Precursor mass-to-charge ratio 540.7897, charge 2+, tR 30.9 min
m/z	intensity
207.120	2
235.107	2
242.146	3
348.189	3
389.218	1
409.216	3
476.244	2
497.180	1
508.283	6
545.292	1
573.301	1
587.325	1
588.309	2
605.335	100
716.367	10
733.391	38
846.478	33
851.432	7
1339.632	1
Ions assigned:
  235.11 b2
  242.15 LQ internal
  348.19 b3
  389.22 FLQ internal
  409.22 y3
  476.24 b4
  508.28 y4
  573.30 b5
  587.33 y5-H2O
  588.31 y5-NH3
  605.34 y5
  716.37 y6-NH3
  733.39 y6
  846.48 y7
Peptide candidates:
  SFLQPVFSR (prob. 0.99)
Calculated monoisotopic mass: 1079.5764 Da; Precursor error: -10.7 ppm; Share of listed intensity explained: 94%; Backbone bonds with an ion: 5 of 8; Taxon: Periconia digitata; Neutral mass: 1079.565 Da; Order not fixed by the main ion series: S1-F2, F7-R9

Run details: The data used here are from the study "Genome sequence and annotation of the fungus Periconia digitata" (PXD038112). The sample was taken from Periconia digitata. Conditions of this sample: strain: Y3 (CNCM I-4278); material: mycelium. The peptides come from proteins digested with trypsin. Instrument used: timsTOF Pro.